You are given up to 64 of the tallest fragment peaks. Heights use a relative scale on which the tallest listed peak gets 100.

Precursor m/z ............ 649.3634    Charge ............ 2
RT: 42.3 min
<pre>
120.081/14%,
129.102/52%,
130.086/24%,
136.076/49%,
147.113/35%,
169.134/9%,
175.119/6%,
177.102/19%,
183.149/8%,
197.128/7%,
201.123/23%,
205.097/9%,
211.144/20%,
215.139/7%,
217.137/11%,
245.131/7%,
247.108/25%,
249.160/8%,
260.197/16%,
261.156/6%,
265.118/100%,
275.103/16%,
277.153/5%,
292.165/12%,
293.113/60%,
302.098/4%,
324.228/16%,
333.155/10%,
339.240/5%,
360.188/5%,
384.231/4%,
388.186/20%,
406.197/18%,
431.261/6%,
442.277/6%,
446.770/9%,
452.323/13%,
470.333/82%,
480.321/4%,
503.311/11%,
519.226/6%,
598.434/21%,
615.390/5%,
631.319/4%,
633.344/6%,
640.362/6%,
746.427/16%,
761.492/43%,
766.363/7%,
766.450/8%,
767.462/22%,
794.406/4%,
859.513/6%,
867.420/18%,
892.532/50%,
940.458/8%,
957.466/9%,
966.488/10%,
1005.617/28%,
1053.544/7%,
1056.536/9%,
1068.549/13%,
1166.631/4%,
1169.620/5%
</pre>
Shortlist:
1) EYLMYKPLIK | 0.99
Mods: none
Elemental formula: C63H100N12O15S
Monoisotopic mass: 1296.7152 Da
Share of listed intensity explained: 70%
Cleavages seen: 7 of 9
Precursor neutral mass: 1296.712 Da
Residues the ladder does not order: E1-Y2, P7-L8
Fragment ions: 129.102 -> y1-H2O, 130.086 -> y1-NH3, 136.076 -> imm. Y, 147.113 -> y1, 183.149 -> internal PL-CO, 211.144 -> internal PL, 217.137 -> internal LM-CO, 245.131 -> internal LM, 249.160 -> internal YL-CO, 260.197 -> y2, 265.118 -> a2, 275.103 -> b2-H2O, 277.153 -> internal YL, 292.165 -> internal YK, 293.113 -> b2, 324.228 -> internal PLI, 339.240 -> internal KPL, 388.186 -> b3-H2O, 406.197 -> b3, 446.770 -> y7++, 452.323 -> y4-H2O, 470.333 -> y4, 503.311 -> y8++, 519.226 -> b4-H2O, 598.434 -> y5, 640.362 -> parent-H2O++, 761.492 -> y6, 892.532 -> y7, 1005.617 -> y8

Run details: Sample conditions: organism: Metallosphaera javensis and Candidatus Micrarchaeota ARM-1; material: whole cells; treatment: co-culture with symbiont ARM-1. The digest was prepared with trypsin. Which instrument and fragmentation? Orbitrap Exploris 480 and HCD.